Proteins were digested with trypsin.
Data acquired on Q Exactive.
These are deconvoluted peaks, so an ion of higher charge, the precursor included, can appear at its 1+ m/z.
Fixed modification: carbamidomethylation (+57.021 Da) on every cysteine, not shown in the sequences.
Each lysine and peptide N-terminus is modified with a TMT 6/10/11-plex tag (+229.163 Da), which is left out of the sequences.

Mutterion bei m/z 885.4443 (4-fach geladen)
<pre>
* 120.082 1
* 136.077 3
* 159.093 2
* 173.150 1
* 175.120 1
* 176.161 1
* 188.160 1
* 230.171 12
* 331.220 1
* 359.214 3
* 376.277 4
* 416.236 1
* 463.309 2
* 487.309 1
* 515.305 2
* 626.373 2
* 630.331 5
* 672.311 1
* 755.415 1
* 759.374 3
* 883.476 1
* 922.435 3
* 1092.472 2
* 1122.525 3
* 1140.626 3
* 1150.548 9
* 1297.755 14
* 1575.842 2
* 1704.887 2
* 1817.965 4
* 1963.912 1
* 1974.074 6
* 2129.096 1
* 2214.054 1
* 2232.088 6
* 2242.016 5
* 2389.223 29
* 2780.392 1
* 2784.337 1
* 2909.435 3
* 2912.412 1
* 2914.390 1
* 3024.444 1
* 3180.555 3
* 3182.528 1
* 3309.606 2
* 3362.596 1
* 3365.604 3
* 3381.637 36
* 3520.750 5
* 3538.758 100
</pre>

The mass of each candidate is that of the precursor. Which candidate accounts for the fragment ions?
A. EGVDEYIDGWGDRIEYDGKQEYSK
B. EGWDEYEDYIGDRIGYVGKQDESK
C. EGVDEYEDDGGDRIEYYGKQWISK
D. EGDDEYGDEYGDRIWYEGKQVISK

Which one? A, EGVDEYIDGWGDRIEYDGKQEYSK.

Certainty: high
Peak assignments:
376.277,y1 +K
463.309,y2 +S
626.373,y3 +Y
755.415,y4 +E
883.476,y5 +Q
1297.755,y7 +GK
1575.842,y9 +YD
1704.887,y10 +E
1817.965,y11 +I
1974.074,y12 +R
2389.223,y16
2780.392,y19 +YID
2909.435,y20 +E
3024.444,y21 +D
3180.555,y23 +GV
359.214,b1 +E
416.236,b2 +G
515.305,b3 +V
630.331,b4 +D
759.374,b5 +E
922.435,b6 +Y
1150.548,b8 +ID
1963.912,b15
2242.016,b17 +YD
2784.337,b20 +GKQ
2129.096,y14-NH3
331.220,a1
487.309,a3
3538.758,p
136.077,immonium Y
159.093,immonium W
230.171,intact tag